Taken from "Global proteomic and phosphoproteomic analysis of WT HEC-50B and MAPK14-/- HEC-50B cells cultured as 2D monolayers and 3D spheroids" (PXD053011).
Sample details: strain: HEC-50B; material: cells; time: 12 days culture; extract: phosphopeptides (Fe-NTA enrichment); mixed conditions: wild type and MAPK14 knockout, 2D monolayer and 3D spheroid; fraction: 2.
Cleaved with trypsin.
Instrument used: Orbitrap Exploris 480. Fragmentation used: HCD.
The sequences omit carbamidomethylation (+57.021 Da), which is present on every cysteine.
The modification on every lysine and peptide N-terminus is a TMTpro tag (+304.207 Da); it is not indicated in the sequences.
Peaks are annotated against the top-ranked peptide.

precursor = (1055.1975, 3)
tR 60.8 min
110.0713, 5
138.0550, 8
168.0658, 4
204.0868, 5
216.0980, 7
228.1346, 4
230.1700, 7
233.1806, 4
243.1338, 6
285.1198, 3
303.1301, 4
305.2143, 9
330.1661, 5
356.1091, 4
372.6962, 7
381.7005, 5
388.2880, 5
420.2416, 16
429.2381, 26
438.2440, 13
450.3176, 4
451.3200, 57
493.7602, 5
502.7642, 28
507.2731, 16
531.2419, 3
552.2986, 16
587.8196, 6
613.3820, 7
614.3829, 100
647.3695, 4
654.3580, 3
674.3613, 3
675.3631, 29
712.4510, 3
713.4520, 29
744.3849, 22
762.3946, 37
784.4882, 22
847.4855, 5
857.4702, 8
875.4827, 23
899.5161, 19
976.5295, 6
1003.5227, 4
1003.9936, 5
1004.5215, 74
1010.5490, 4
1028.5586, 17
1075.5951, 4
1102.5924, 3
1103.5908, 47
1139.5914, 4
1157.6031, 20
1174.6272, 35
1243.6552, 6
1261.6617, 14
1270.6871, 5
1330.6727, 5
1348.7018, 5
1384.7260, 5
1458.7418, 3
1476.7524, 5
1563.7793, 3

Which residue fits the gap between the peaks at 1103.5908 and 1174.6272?
With a residue mass of 71.0371, alanine (A) matches the gap of 71.0364.

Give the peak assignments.
216.0980 internal SQ, 228.1346 internal NL, 243.1338 internal LE, 285.1198 internal SSQ-H2O, 303.1301 internal SSQ, 305.2143 cleaved tag, 330.1661 internal SLE, 420.2416 b(1), 451.3200 y(1), 507.2731 b(2), 614.3829 y(2), 647.3695 a(4), 675.3631 b(4), 713.4520 y(3), 744.3849 b(5)-H2O, 762.3946 b(5), 784.4882 y(4), 847.4855 a(6), 857.4702 b(6)-H2O, 875.4827 b(6), 899.5161 y(5), 976.5295 a(7), 1004.5215 b(7), 1010.5490 y(6)-H2O, 1028.5586 y(6), 1075.5951 a(8), 1103.5908 b(8), 1139.5914 y(7)-H2O, 1157.6031 y(7), 1174.6272 b(9), 1243.6552 b(10)-H2O, 1261.6617 b(10), 1270.6871 y(8), 1330.6727 b(11)-H2O, 1348.7018 b(11), 1384.7260 y(9), 1458.7418 b(12)-H2O, 1476.7524 b(12), 1563.7793 b(13)

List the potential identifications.
DSPASLEVASSQSSENLEEDAVYK
Certainty: secure

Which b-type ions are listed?
b1, b2, b4, b5, b6, b7, b8, b9, b10, b11, b12 and b13.